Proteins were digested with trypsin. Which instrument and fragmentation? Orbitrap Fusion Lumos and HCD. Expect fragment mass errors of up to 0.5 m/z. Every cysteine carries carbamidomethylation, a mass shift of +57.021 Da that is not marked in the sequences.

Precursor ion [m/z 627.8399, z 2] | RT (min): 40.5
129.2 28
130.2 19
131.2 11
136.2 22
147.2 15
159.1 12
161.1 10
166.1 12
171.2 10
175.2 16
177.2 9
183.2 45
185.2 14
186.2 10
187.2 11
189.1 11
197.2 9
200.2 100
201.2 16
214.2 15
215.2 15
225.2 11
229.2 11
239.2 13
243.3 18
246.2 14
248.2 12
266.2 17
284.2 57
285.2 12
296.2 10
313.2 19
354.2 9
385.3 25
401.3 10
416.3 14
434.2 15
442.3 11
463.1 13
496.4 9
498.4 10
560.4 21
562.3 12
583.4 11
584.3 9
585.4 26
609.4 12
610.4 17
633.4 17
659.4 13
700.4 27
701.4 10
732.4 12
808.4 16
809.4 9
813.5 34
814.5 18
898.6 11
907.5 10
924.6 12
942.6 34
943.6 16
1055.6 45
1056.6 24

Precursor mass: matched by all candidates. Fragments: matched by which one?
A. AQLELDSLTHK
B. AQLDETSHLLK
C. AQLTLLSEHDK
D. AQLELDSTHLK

A.

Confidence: very high, 99%
Peak assignments:
147.2,y1
284.2,y2
385.3,y3
498.4,y4
585.4,y5
700.4,y6
813.5,y7
942.6,y8
1055.6,y9
200.2,b2
313.2,b3
442.3,b4
129.2,y1-H2O
266.2,y2-H2O
924.6,y8-H2O
183.2,b2-NH3
296.2,b3-NH3
701.4,y6 isotope
814.5,y7 isotope
943.6,y8 isotope
1056.6,y9 isotope